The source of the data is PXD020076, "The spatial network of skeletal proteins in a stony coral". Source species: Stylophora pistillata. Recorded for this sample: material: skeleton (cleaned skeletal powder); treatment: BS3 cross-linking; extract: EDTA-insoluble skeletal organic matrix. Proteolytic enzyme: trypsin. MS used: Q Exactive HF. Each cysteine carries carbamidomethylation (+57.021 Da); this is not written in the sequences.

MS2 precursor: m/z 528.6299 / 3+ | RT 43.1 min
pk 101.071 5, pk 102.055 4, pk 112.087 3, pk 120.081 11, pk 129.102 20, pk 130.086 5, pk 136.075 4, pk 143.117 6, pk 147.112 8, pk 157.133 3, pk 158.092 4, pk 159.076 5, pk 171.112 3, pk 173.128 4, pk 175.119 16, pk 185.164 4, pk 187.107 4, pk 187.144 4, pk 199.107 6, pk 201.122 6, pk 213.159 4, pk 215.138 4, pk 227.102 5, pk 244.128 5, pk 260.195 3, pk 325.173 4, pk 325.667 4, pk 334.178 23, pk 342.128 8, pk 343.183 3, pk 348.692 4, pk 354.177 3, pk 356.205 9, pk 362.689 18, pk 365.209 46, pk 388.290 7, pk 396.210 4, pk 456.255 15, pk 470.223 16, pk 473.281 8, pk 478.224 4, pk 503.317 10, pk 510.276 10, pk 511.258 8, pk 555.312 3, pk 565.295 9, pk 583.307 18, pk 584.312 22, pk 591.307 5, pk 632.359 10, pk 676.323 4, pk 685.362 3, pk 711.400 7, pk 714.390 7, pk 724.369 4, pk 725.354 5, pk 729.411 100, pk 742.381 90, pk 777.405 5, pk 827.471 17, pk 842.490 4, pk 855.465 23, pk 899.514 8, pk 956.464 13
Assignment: RLGEQTGLPEDKLK
Match confidence: confident, 99%
PTMs: none; Formula: C68H118N20O23; Precursor mass error: +0.0 ppm; Intensity explained: 78%; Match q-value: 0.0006; Source protein: Otoancorin (Otoa, A0A2B4SUC9); Position in protein: 682-695
Peak identities:
y1+	147.112
y2+	260.195
y3+	388.290
y4+	503.317
y5+	632.359
y6+	729.411
y6++	365.209
y7+	842.490
y8+	899.514
y13++	714.390
b4+	456.255
b5+	584.312
b6+	685.362
b6++	343.183
b7+	742.381
b8+	855.465
y1-H2O+	129.102
y1-NH3+	130.086
y6-H2O+	711.400
y6-H2O++	356.205
b6-H2O++	334.178
b7-H2O+	724.369
b7-NH3+	725.354
b7-H2O++	362.689
a8+	827.471
int(LG-CO)	143.117
int(TG)	159.076
int(LG)	171.112
int(PE-CO)	199.107
int(PE)	227.102
int(DK)	244.128
int(PED)	342.128
int(PEDK)	470.223
int(PEDKL)	583.307
Imm-Q	101.071
Imm-E	102.055
Imm-R-NH3	112.087